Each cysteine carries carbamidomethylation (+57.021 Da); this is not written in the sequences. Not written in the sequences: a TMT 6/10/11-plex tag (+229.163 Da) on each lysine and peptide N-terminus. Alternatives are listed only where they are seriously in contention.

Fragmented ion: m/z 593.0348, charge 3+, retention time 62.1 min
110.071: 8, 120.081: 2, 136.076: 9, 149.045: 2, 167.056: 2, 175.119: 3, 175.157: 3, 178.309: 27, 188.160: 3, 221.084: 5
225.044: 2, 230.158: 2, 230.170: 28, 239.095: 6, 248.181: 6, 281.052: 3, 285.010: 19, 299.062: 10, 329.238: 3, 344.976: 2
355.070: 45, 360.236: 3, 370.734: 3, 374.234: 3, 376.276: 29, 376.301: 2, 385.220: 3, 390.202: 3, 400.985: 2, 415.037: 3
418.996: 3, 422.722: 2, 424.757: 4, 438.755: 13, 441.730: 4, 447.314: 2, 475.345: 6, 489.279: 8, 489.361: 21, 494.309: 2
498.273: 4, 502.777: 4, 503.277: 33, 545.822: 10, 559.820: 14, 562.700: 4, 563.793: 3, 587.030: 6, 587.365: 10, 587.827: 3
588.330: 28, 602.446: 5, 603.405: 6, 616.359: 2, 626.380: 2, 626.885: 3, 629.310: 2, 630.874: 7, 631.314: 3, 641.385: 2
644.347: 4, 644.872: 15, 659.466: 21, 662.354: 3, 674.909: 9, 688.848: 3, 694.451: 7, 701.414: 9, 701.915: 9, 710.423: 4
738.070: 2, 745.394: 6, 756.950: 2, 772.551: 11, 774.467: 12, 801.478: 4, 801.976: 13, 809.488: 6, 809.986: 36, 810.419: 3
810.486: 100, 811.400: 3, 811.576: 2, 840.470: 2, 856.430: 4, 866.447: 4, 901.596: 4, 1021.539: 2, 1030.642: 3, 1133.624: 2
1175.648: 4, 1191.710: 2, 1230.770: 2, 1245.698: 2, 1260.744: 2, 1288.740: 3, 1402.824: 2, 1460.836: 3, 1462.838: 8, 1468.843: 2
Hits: {"CKEELGILK": "99%"}
Modified residues: only the fixed ones
Elemental formula: C71[13C]12H144N15[15N]3O21S
Monoisotopic mass: 1776.0788 Da
Share of listed intensity explained: 35%
Fragment assignments:
376.276 → y1
489.361 → y2
602.446 → y3
659.466 → y4
772.551 → y5
901.596 → y6
1030.642 → y7
694.451 → y8^2+
390.202 → b1
374.234 → b2^2+
438.755 → b3^2+
503.277 → b4^2+
559.820 → b5^2+
1175.648 → b6
588.330 → b6^2+
1288.740 → b7
644.872 → b7^2+
701.414 → b8^2+
1260.744 → a7
587.030 → precursor-H2O^3+
587.365 → precursor-NH3^3+
230.170 → cleaved tag
701.915 → b8^2+ 13C

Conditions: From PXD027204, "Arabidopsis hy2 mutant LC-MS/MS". Material from Arabidopsis thaliana was analysed. Experimental condition: strain: Col-4; material: seedlings; genotype: wild type; medium: half-strength Murashige and Skoog, 1% sucrose, agar; fraction: 5. Protein digestion was performed with trypsin. Instrument and fragmentation method: Orbitrap Fusion Lumos, HCD.